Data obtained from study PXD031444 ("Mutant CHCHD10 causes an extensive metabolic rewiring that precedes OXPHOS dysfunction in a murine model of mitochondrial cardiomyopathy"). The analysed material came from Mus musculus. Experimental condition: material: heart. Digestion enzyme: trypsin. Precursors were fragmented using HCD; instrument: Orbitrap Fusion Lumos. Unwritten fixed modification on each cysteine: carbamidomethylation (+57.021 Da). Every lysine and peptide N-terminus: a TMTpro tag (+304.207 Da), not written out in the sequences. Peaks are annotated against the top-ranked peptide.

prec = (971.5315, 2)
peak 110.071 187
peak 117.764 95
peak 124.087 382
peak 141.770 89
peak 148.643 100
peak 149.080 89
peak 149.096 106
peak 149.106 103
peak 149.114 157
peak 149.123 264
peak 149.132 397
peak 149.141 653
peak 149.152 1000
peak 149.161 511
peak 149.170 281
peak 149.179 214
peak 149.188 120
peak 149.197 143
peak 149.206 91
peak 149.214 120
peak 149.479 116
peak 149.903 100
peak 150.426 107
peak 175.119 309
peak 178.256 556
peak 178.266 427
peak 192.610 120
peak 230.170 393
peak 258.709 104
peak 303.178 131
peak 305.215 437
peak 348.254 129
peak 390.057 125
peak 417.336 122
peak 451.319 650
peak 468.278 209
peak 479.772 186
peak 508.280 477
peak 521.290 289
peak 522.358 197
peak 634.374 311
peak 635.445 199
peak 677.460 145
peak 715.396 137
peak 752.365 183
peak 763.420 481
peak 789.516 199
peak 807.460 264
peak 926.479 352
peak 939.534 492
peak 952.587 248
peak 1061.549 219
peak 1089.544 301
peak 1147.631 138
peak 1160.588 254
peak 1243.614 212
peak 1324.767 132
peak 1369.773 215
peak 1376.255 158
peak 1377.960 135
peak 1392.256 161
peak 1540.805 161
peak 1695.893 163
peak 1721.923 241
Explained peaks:
| m/z | ion |
|---|---|
| 305.215 | tag ion |
| 451.319 | y1 |
| 521.290 | b2 |
| 522.358 | y2 |
| 634.374 | b3 |
| 635.445 | y3 |
| 763.420 | b4 |
| 789.516 | y5-64 |
| 926.479 | b5 |
| 939.534 | parent-64(2+) |
| 952.587 | y6-64 |
| 1061.549 | a6 |
| 1089.544 | b6 |
| 1160.588 | b7 |
| 1243.614 | b8-64 |
Match: SEIEYYAM[Oxidation]LAK - very strong
Matched intensity: 31%
Backbone bonds with an ion: 9 of 10
Protein: Large ribosomal subunit protein eL30 (Rpl30, P62889)
Protein positions: 58-68
Residues the ladder does not order: S1-E2